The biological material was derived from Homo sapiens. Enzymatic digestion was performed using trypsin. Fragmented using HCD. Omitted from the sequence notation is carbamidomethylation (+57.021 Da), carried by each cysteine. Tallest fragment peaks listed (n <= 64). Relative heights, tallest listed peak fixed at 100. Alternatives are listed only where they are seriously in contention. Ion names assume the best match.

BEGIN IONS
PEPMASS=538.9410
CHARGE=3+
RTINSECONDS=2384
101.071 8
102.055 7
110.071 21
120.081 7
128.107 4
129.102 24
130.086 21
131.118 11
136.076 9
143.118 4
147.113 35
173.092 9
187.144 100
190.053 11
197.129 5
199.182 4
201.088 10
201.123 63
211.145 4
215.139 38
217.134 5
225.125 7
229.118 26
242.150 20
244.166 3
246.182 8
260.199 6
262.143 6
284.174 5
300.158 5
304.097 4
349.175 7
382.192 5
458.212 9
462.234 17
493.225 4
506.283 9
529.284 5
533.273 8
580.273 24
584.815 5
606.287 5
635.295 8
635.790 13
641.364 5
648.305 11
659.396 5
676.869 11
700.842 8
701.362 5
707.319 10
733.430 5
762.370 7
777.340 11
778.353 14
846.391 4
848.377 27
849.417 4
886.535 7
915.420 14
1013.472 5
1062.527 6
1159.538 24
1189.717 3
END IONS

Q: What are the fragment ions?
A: 147.113 [y1], 262.143 [y2], 349.175 [y3], 707.319 [y7], 778.353 [y8], 915.420 [y9], 458.212 [y9²⁺], 1159.538 [y11], 580.273 [y11²⁺], 700.842 [y13²⁺], 215.139 [b2], 129.102 [y1-H2O], 130.086 [y1-NH3], 635.295 [y12-H2O²⁺], 635.790 [y12-NH3²⁺], 197.129 [b2-H2O], 187.144 [a2], 533.273 [parent-NH3³⁺], 173.092 [int(AT)], 201.088 [int(AE)], 242.150 [int(LQ)], 101.071 [imm(Q)], 102.055 [imm(E)], 110.071 [imm(H)], 120.081 [imm(F)]

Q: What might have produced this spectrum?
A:
  TLLQPFHATGAESDK	secure, 99%

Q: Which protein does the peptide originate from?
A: Ral GTPase-activating protein subunit alpha-1 (RALGAPA1, Q6GYQ0), residues 1406 to 1420.